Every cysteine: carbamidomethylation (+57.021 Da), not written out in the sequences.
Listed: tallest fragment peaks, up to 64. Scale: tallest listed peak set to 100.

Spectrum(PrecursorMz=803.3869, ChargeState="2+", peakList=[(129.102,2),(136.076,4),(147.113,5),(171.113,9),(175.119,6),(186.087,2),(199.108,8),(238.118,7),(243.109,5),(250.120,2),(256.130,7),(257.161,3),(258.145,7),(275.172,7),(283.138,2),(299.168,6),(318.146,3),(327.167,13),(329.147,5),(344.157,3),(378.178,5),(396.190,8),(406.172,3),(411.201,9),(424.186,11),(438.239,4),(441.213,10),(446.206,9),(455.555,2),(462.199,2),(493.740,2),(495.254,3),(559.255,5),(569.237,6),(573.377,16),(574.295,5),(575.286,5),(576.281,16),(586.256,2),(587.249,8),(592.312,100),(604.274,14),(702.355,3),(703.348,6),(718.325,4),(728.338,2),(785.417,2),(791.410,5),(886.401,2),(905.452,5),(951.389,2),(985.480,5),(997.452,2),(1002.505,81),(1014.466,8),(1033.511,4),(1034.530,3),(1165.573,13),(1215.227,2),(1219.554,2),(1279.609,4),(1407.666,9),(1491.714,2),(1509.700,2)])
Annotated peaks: 129.102 y1-H2O; 136.076 imm Y; 147.113 y1; 171.113 a2; 186.087 internal AN; 199.108 b2; 238.118 b3-H2O; 243.109 internal GAN; 256.130 b3; 257.161 y2-H2O; 258.145 y2-NH3; 275.172 y2; 283.138 internal PNA; 318.146 internal PGY; 327.167 b4; 344.157 internal TGAN; 406.172 internal GANY; 411.201 internal PNAQ; 424.186 b5-NH3; 438.239 y3; 441.213 b5; 446.206 internal ANYP; 495.254 y4; 575.286 y5-NH3; 576.281 a6; 586.256 b6-H2O; 587.249 b6-NH3; 592.312 y5; 604.274 b6; 703.348 y6-NH3; 791.410 y7; 886.401 b9; 905.452 y8; 985.480 y9-NH3; 997.452 b10-NH3; 1002.505 y9; 1014.466 b10; 1165.573 y10; 1279.609 y11; 1407.666 y13
Ranked matches:
- PTGANYPNAQPGYQK (0.99)
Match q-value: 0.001

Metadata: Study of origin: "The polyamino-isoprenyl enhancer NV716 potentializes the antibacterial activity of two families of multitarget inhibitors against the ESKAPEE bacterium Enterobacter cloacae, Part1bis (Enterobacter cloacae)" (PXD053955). The analysed material came from Enterobacter cloacae. Proteins were cut into peptides with trypsin. Instrument of acquisition: Q Exactive Plus. Processing: isotope clusters collapsed and converted to charge 1; other peaks left as measured.